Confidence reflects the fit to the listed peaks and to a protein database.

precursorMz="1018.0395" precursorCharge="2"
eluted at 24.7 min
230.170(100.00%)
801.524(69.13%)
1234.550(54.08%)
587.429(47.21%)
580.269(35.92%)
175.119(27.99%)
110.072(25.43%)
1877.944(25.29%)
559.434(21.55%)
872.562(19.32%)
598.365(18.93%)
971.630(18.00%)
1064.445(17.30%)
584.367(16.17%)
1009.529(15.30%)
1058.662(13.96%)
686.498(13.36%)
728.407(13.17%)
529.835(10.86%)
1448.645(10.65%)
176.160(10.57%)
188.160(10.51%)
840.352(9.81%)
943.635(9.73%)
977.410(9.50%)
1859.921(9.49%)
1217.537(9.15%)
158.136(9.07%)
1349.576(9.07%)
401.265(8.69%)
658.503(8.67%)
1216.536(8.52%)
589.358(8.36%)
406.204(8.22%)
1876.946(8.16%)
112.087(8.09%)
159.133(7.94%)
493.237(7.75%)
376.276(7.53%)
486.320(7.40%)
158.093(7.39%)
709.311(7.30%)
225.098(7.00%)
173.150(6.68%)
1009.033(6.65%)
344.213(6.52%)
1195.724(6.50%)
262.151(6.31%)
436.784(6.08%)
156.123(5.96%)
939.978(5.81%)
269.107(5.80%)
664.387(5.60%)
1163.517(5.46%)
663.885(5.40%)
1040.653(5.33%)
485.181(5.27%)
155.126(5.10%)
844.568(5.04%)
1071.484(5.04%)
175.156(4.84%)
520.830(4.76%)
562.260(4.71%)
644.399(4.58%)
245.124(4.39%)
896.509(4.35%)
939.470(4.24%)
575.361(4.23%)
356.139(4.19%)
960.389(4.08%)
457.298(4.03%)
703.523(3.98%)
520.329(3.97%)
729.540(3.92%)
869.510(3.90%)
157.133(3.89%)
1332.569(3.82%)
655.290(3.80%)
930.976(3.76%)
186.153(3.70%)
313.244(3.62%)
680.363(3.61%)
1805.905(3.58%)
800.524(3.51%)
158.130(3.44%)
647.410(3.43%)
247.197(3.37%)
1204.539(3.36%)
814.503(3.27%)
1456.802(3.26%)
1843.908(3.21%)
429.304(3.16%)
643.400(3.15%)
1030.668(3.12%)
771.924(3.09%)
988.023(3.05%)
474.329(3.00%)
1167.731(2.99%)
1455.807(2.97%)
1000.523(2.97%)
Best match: [TMT6plex]-K[TMT6plex]VDAVSHMESSGSSR
Match confidence: high, 99%
Calculated mass: 2034.0570 Da; Precursor mass error: +3.7 ppm; Explained intensity: 72%; Cleavages seen: 13 of 14; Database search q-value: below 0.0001; Precursor neutral mass: 2034.064 Da
Marked peaks:
whole tag 230.17
b3 801.52
y12 1234.55
b1 587.43
y6 580.27
y1 175.12
imm. H 110.07
a1 559.43
b4 872.56
b7 2+ 598.37
b5 971.63
y10 1064.45
precursor-NH3 2+ 1009.53
b6 1058.66
b2 686.50
b9 2+ 728.41
y14 1448.65
y8 840.35
a5 943.64
y9 977.41
y12-H2O 13C 1217.54
y13 1349.58
a2 658.50
y12-H2O 1216.54
b7-H2O 2+ 589.36
y4 406.20
imm. R-NH3 112.09
y5 493.24
y1-NH3 158.09
y7 709.31
int SH 225.10
precursor-H2O 2+ 1009.03
b7 1195.72
y2 262.15
int HM 269.11
b8 2+ 13C 664.39
y11 1163.52
b8 2+ 663.89
b6-H2O 1040.65
int SHME 485.18
a4 844.57
y6-H2O 562.26
y2-NH3 245.12
int SHM 356.14
y9-NH3 960.39
b14 2+ 930.98
b9 13C 1456.80
a6 1030.67
b10 2+ 771.92
a7 1167.73
b9 1455.81

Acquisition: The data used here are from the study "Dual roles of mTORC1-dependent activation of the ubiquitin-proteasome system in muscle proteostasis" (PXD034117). Species: Mus musculus. The proteins underwent trypsin digestion. The data come from Q Exactive HF.